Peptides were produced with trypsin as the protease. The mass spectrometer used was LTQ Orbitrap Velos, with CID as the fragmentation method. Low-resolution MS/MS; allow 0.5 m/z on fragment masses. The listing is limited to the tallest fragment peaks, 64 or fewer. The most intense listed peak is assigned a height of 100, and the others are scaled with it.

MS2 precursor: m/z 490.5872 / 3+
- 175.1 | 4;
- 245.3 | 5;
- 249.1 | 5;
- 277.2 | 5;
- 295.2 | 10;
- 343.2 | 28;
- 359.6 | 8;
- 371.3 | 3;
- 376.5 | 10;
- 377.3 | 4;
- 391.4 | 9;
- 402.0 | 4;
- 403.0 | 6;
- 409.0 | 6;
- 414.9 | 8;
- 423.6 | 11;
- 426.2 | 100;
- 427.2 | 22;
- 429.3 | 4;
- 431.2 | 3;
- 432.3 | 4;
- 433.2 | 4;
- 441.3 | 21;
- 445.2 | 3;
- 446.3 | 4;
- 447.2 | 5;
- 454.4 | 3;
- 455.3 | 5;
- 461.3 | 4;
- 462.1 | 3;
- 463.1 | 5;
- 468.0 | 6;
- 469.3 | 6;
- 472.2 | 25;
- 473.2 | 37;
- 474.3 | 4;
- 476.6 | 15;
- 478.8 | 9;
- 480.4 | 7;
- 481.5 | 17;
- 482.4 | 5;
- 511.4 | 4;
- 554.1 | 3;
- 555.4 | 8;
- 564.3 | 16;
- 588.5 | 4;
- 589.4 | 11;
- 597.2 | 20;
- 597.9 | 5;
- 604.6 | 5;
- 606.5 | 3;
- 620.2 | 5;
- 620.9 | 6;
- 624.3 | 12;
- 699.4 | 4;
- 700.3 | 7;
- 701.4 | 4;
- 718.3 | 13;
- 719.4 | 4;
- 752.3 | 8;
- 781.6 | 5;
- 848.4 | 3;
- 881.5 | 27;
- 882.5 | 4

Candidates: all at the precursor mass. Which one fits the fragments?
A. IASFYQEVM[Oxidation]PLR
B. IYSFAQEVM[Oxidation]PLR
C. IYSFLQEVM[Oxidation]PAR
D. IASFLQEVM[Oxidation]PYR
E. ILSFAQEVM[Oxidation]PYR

Candidate C, IYSFLQEVM[Oxidation]PAR.

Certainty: 0.99
Labelled peaks:
y4-NH3: 473.2
y3: 343.2
b7: 881.5
y4-H2O: 472.2
b7++: 441.3
y10++: 597.2
b9++: 564.3
y6: 718.3
b5: 624.3
y5: 589.4
y7++: 423.6
y5++: 295.2
b9-H2O++: 555.4
b6: 752.3
y6++: 359.6
y8++: 480.4
b2: 277.2
y1: 175.1
b7 iso1: 882.5
y4-NH3 iso1: 474.3
b4: 511.4
y6 iso1: 719.4